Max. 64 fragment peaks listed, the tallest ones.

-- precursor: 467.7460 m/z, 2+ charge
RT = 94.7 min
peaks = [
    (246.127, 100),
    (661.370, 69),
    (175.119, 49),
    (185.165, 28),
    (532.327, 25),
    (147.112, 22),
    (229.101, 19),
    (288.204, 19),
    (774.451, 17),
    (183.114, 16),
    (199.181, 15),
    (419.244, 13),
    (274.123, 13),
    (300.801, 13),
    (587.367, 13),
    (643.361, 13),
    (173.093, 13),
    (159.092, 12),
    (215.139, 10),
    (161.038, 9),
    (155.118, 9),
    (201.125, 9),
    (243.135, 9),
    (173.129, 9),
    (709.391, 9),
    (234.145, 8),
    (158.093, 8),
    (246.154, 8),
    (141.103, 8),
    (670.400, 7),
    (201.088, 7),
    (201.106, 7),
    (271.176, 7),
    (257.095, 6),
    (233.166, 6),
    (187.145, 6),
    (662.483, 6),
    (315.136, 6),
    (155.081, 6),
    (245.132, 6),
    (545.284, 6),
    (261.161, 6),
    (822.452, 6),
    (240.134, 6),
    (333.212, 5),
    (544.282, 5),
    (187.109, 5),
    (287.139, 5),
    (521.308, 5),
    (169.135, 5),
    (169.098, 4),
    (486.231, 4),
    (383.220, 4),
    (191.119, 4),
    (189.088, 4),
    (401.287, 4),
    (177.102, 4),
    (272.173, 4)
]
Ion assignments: 158.093: y1-NH3+; 175.119: y1+; 215.139: internal LE-CO; 243.135: internal LE; 245.132: internal LM; 246.127: a2+; 271.176: y2-NH3+; 274.123: b2+; 288.204: y2+; 419.244: y3+; 532.327: y4+; 643.361: y5-H2O+; 661.370: y5+; 774.451: y6+
Best candidate: C[Carbamidomethyl]LELMLR
Estimated confidence: 99%
Also possible: n/a
Modifications: carbamidomethylation on C1 | Mass error: -0.2 ppm | Bond coverage: 6 of 6 | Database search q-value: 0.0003 | Species: Rattus norvegicus | Order taken from the database: none

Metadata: Material from Rattus norvegicus was analysed. The sample: strain: Sprague-Dawley; material: liver; treatment: disulfiram; dose: 100 mg/kg body weight; medium: standard diet; time: 12 weeks. The peptides result from digestion with trypsin. Instrument: Q Exactive (fragmentation by HCD).